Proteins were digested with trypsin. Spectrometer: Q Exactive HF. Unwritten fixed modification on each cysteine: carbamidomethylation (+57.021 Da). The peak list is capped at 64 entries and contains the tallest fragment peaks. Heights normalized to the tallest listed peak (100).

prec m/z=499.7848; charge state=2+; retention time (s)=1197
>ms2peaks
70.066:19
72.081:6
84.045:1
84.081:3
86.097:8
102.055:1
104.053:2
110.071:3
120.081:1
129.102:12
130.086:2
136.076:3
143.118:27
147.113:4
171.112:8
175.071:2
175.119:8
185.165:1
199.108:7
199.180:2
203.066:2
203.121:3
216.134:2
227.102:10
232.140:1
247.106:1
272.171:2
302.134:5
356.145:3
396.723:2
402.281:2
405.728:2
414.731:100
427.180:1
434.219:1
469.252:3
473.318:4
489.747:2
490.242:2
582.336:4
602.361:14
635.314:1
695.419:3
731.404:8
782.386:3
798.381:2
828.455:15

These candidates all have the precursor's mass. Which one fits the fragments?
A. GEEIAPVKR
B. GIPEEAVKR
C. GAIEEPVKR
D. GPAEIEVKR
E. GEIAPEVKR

Choice B (GIPEEAVKR). Matched b and y ions by option: 2 for A, 8 for B, 2 for C, 2 for D and 2 for E.

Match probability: 99%
Fragment annotation: 70.066 (imm P), 72.081 (imm V), 84.045 (imm E-H2O), 84.081 (imm K-NH3), 86.097 (imm L/I), 102.055 (imm E), 143.118 (a2), 171.112 (b2), 175.119 (y1), 199.108 (internal-PE-CO), 227.102 (internal-PE), 356.145 (internal-PEE), 402.281 (y3), 405.728 (y7-H2O^2+), 414.731 (y7^2+), 427.180 (internal-PEEA), 473.318 (y4), 602.361 (y5), 731.404 (y6), 828.455 (y7)